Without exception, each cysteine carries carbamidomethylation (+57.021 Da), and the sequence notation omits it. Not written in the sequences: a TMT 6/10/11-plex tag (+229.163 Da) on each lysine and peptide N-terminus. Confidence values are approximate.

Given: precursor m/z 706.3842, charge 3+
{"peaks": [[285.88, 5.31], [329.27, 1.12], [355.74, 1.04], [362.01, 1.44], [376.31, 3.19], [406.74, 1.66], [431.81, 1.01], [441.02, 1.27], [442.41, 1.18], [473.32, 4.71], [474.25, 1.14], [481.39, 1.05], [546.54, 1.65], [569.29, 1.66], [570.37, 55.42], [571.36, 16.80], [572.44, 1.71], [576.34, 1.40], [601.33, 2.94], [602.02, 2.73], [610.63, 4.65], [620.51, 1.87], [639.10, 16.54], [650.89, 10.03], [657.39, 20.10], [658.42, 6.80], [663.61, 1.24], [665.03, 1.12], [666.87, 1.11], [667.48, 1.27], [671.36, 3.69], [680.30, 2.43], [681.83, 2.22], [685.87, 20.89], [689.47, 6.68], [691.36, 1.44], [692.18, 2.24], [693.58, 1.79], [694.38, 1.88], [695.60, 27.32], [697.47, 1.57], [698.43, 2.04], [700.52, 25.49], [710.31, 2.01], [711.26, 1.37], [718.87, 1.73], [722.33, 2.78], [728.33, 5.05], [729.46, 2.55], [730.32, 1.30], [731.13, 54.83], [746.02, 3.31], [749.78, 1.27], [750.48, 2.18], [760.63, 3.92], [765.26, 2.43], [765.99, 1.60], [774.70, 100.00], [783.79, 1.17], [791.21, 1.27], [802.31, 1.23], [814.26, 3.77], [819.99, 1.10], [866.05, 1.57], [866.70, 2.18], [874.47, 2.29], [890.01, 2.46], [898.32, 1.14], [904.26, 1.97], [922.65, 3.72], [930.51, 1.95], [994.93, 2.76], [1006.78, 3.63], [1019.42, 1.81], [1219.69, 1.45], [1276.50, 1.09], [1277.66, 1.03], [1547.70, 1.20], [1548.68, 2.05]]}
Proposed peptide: DDTTELDSLGLASPPK (99%)
Elemental formula: C86[13C]8H155N19[15N]2O33; Monoisotopic mass: 2116.1305 Da; Cleavages seen: 6 of 15; Protein match: Predicted gene, 56451 (Gm56451, A0A338P6I9); Position in protein: 41-56; Taxon: Mus musculus; Precursor neutral mass: 2116.131 Da
Annotated peaks:
y3^2	285.88
y1	376.31
y2	473.32
y2 isotope	474.25
y3	570.37
y3 isotope	571.36
b9-18^2	601.33
b10^2	639.10
y4	657.39
y4 isotope	658.42
b11^2	695.60
prec-18^3	700.52
b12^2	731.13
b13^2	774.70

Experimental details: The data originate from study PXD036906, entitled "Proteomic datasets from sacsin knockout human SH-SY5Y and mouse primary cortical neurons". Sample species: Mus musculus. Lysates acetone precipitated, reduced, alkylated, trypsin digested, TMT labelled and mixed, high pH reversed-phase fractionated into 24 concatenated fractions; nanoLC C18 on Orbitrap Fusion Lumos in SPS-MS3 mode. The digesting enzyme was trypsin. Precursor fragmentation: CID. Fragment m/z values are accurate only to about 0.5.